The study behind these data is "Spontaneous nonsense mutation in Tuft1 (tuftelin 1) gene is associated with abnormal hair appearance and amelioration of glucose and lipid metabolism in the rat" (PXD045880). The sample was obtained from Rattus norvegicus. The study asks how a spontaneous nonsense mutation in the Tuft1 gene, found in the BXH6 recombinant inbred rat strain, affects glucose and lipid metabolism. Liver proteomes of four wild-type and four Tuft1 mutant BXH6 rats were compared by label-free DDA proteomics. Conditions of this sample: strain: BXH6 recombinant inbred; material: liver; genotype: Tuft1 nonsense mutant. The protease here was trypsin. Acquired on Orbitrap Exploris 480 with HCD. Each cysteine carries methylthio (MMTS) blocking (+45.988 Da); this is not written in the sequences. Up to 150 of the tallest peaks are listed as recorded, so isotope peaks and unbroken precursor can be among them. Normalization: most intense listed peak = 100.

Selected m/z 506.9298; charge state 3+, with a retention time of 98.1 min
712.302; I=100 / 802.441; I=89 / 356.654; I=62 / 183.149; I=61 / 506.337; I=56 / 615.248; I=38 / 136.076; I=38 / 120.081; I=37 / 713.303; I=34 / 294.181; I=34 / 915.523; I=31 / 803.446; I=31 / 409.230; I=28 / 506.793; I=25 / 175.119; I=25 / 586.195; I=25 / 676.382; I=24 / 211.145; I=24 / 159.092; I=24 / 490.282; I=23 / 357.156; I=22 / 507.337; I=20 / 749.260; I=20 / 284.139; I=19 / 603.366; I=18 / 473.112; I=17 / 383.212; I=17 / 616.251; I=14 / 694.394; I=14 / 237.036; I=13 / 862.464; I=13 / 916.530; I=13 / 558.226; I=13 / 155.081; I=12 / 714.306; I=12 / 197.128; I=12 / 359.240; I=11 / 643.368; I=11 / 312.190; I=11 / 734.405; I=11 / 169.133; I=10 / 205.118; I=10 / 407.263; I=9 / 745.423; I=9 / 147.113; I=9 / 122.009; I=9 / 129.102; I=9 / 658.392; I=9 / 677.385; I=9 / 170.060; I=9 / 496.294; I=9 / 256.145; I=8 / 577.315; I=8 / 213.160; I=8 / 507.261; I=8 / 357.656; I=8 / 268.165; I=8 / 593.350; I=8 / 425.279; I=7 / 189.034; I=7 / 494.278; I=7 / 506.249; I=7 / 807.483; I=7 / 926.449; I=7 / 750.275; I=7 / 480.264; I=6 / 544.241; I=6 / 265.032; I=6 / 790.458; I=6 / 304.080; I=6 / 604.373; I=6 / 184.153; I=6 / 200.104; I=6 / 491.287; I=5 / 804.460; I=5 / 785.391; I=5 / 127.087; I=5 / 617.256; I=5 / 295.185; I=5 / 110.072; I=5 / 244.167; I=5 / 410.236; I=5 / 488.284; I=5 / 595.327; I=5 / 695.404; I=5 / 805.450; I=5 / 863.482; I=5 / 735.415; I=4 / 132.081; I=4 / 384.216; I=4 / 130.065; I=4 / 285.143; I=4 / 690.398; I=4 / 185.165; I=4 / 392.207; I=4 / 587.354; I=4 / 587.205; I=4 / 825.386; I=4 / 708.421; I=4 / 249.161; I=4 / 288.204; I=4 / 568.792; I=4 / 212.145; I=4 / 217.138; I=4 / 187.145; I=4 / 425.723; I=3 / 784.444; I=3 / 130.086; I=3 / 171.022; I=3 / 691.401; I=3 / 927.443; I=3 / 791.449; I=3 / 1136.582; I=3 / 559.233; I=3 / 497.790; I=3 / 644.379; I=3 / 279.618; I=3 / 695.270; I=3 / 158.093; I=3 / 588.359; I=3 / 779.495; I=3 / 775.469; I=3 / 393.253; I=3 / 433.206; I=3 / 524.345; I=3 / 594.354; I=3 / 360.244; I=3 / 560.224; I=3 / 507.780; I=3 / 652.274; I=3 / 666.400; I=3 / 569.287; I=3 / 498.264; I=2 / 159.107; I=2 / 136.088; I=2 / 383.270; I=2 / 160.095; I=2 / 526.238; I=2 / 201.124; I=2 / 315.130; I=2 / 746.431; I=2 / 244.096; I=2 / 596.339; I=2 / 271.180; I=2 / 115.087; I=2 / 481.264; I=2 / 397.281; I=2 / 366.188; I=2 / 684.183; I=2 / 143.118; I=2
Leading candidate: AQDTQIGAMLMAIR (strong)
Modified residues: none
Formula: C63H111N19O20S2
Theoretical neutral mass: 1517.7694 Da
Mass error: -1.2 ppm
Intensity explained: 10%
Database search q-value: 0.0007
Order not shown by the fragments: A1-Q2, T4-Q5
Assigned peaks:
y1-NH3: 158.09
y1: 175.12
b2: 200.10
y2-NH3: 271.18
y2: 288.20
b3: 315.13
y3: 359.24
y3 iso1: 360.24
y9(2+): 488.28
y4: 490.28
y4 iso1: 491.29
b5: 544.24
y5: 603.37
y5 iso1: 604.37
y6: 734.41
y6 iso1: 735.42
b8: 785.39
y7: 805.45
y8: 862.46